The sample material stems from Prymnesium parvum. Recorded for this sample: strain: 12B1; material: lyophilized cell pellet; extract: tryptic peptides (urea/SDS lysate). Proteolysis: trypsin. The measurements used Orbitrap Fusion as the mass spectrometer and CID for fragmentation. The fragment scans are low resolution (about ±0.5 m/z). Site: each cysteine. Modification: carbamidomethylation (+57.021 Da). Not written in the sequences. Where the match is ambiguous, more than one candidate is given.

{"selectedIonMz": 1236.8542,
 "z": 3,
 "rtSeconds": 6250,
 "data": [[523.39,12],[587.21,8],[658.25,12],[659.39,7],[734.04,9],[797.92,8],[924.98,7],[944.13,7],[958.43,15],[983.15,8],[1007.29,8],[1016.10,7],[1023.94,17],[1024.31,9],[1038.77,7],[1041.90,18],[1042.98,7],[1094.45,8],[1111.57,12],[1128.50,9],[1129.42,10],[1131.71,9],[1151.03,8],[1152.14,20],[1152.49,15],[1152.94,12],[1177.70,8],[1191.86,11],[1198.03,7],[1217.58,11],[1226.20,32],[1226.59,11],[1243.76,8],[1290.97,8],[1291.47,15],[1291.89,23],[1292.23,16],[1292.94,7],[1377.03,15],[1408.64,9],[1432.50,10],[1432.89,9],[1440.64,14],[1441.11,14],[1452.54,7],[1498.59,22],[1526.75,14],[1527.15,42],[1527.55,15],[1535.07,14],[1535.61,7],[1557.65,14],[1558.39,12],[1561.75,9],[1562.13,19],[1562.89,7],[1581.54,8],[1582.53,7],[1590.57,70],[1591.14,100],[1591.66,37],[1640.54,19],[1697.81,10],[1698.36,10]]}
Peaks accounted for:
  523.39 y9 2+
  587.21 b6
  658.25 b7
  958.43 b10
  1041.90 y18 2+
  1111.57 b12-NH3
  1128.50 b12
  1152.14 y20 2+
  1291.47 y22 2+
  1562.13 y28 2+
  1590.57 y29 2+
  1697.81 b17
Suggested sequence: SDLDVGAGDQGIMFGYASDETENCMPLTHMM[+15.9949]ATK
Confidence: 0.35
Alternatives: SDLDVGAGDQGIMFGYASDETENCMPLTHM[+15.9949]MATK [0.35]; SDLDVGAGDQGIMFGYASDETENCM[+15.9949]PLTHMMATK [0.15]
Too few site-determining ions to place the modification firmly.
From protein: methionine adenosyltransferase (AB1Y20_005107, A0AB34J5M7); Position in protein: 131-164; Species: Prymnesium parvum; Neutral mass: 3707.541 Da